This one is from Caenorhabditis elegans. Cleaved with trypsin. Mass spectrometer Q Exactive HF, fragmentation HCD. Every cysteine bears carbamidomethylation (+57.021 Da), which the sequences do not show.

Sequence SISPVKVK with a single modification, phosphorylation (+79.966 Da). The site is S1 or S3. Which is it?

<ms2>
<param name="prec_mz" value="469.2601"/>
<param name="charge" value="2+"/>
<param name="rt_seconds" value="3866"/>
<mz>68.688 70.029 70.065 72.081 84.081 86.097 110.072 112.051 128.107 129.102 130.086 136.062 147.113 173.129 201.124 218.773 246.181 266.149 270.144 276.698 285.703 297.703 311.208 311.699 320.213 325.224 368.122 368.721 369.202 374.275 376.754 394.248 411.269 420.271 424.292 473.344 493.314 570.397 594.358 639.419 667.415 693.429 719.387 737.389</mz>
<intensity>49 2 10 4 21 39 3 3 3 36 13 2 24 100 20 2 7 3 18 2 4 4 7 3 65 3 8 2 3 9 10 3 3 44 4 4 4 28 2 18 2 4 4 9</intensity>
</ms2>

Compatible with b2 at 201.124, y6^2 at 369.202 and y6 at 737.389: S3. Not compatible: S1. The residue carrying it is S3: SIS(+79.97)PVKVK.

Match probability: 0.99
Fragment annotation: P immonium 70.065, V immonium 72.081, K-NH3 immonium 84.081, L/I immonium 86.097, y1-H2O 129.102, y1-NH3 130.086, y1 147.113, a2 173.129, b2 201.124, y2 246.181, b3-H3PO4 270.144, y5^2 285.703, y6-H3PO4^2 320.213, int(PVK) 325.224, b3 368.122, y6^2 369.202, y3 374.275, y7-H3PO4^2 376.754, precursor-H3PO4^2 420.271, int(PVKV) 424.292, y4 473.344, y5 570.397, b6-H3PO4 594.358, y6-H3PO4 639.419, b7-H3PO4 693.429, y6-H2O 719.387, y6 737.389